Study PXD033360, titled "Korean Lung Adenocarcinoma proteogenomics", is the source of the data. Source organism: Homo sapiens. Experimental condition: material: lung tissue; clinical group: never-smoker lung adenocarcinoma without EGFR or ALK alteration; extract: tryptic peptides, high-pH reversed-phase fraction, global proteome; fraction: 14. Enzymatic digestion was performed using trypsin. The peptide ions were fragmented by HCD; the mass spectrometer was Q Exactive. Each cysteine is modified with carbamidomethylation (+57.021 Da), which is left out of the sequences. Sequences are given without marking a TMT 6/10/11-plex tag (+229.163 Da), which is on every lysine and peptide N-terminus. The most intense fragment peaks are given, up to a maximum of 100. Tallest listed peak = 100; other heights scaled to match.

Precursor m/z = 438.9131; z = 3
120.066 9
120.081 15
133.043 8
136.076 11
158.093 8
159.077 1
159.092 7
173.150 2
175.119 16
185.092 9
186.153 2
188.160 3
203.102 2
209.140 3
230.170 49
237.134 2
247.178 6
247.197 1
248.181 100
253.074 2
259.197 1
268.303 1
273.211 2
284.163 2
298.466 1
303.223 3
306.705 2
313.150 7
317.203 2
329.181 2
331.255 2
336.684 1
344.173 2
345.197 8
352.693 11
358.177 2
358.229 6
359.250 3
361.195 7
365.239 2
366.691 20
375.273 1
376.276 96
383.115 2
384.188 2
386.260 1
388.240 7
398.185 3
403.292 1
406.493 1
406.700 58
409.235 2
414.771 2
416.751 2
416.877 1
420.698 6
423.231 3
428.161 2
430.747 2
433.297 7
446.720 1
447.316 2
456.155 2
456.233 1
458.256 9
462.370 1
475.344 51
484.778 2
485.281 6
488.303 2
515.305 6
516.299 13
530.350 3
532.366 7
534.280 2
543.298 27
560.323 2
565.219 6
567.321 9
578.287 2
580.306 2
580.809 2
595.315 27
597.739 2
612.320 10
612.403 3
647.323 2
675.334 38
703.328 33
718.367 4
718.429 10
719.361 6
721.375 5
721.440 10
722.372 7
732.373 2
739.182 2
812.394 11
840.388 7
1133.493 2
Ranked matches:
1) ESPCHVK [70%]
2) anything else [30%]
Observed mass: 1313.717 Da
Ion assignments: 133.043 is C(cam) immonium | 230.170 is tag ion | 306.705 is y3^2 | 359.250 is y1-NH3 | 376.276 is y1 | 420.698 is b5^2 | 475.344 is y2 | 515.305 is a3 | 543.298 is b3 | 612.403 is y3 | 675.334 is a4 | 703.328 is b4 | 812.394 is a5 | 840.388 is b5